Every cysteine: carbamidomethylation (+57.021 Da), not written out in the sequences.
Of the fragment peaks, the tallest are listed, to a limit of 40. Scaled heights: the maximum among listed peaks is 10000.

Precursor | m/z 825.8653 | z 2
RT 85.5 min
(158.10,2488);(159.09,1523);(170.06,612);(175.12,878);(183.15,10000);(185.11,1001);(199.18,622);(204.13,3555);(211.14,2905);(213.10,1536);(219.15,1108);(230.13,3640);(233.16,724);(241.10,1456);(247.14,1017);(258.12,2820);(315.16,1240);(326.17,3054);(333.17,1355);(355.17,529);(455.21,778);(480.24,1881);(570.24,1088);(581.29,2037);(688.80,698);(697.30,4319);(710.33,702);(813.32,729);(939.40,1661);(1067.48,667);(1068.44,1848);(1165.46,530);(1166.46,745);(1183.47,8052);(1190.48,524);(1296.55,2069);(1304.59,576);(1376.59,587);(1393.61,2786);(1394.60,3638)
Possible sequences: {"WAPIDEDNETFEGK": 0.99}
Mods: none; Intensity explained: 80%; Cleavages seen: 10 of 13; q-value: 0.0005; Stretches of unproven order: W1-A2, D7-N8, G13-K14
Marked peaks:
| m/z | ion |
|---|---|
| 204.13 | y2 |
| 333.17 | y3 |
| 480.24 | y4 |
| 581.29 | y5 |
| 710.33 | y6 |
| 939.40 | y8 |
| 1068.44 | y9 |
| 1183.47 | y10 |
| 1296.55 | y11 |
| 1393.61 | y12 |
| 697.30 | y12++ |
| 258.12 | b2 |
| 355.17 | b3 |
| 315.16 | y3-H2O |
| 1165.46 | y10-H2O |
| 230.13 | a2 |
| 183.15 | PI-CO internal |
| 211.14 | PI internal |
| 326.17 | PID internal |
| 455.21 | PIDE internal |
| 570.24 | PIDED internal |
| 159.09 | imm. W |
| 1166.46 | y10-H2O M+1 |
| 1394.60 | y12 M+1 |

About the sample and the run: The protease here was trypsin. Recorded with HCD fragmentation (instrument: Q Exactive).